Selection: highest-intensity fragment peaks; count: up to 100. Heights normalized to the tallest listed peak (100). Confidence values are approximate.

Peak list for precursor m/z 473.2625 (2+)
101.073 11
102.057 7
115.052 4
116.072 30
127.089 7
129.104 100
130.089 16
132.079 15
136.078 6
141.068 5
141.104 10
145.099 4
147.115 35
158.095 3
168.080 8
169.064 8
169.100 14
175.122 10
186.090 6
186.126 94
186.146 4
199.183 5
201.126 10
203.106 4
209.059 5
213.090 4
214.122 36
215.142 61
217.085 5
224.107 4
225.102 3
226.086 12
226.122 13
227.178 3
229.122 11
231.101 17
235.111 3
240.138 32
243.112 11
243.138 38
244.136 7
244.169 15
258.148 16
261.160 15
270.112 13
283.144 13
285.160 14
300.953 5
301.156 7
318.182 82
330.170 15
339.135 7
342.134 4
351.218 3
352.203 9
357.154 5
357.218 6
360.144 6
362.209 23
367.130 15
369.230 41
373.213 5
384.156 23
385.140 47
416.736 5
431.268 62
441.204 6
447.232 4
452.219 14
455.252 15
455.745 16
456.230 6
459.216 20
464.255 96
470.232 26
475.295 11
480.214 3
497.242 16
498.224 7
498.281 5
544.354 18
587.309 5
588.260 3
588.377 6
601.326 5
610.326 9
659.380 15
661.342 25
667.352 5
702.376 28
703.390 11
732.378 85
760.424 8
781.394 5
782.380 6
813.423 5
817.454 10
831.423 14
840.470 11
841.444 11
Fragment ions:
m/z 101.073: a1
m/z 129.104: y1-H2O
m/z 130.089: y1-NH3
m/z 147.115: y1
m/z 158.095: a2
m/z 168.080: b2-H2O
m/z 169.064: b2-NH3
m/z 186.090: b2
m/z 244.136: y2-NH3
m/z 261.160: y2
m/z 270.112: b3-NH3
m/z 301.156: y3-NH3
m/z 318.182: y3
m/z 330.170: int TDI
m/z 384.156: b4-H2O
m/z 385.140: b4-NH3
m/z 431.268: y4
m/z 464.255: p-H2O++
m/z 497.242: b5-H2O
m/z 498.224: b5-NH3
m/z 544.354: y5
m/z 610.326: b6-H2O
m/z 659.380: y6
m/z 667.352: b7-H2O
m/z 781.394: b8-H2O
m/z 782.380: b8-NH3
m/z 817.454: y8
Sequence: QGTDIIGNK
Confidence: 99%
Runners-up: none found
Modified residues: none | Elemental formula: C39H68N12O15 | Bond coverage: 8 of 8 | Protein match: Protein RecA (recA, A0A1D2LR48) | Protein positions: 231-239 | Residues the ladder does not order: none
Probably co-isolated: NVAYEPPR/2 at m/z 473.25, with y1 175.122, b2 214.122, b3 285.160, y3 369.230, y5 661.342, y6 732.378

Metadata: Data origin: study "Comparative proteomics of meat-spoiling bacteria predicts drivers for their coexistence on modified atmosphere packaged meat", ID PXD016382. Experimental condition: material: bacterial cells; medium: meat simulation medium; time: exponential growth phase. Cleavage enzyme: trypsin. How were the spectra acquired? On Q Exactive HF-X, using HCD.